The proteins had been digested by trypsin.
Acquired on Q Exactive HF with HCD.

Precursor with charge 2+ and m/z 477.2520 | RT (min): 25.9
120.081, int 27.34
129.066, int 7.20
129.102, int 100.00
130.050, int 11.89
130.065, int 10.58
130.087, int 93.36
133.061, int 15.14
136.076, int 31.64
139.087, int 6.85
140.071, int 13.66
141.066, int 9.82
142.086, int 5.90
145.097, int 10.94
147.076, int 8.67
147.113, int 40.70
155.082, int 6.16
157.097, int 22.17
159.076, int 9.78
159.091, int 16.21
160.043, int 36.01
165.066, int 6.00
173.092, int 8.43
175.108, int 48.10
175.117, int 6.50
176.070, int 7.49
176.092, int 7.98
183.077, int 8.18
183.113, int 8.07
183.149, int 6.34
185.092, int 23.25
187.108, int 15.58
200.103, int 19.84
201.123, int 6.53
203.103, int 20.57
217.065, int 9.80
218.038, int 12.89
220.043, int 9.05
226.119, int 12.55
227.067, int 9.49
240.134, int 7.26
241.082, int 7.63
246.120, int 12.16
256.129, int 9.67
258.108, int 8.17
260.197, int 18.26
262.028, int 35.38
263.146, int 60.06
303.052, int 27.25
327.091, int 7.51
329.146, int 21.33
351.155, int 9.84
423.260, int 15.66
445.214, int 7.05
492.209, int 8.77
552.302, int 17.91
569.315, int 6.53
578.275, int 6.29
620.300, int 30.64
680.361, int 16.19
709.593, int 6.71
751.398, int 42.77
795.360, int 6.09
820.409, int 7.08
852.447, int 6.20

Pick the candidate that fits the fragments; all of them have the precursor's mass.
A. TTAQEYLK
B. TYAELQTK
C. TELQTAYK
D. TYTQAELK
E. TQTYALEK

Candidate A.

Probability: 0.99
Assigned peaks:
ion	m/z
y1-18	129.102
y1-17	130.087
Imm-Y	136.076
y1	147.113
a2	175.108
b2-18	185.092
b2	203.103
b3-18	256.129
y2	260.197
internal AQE	329.146
y3	423.260
internal AQEY	492.209
y4	552.302
y5	680.361
y6	751.398
y7	852.447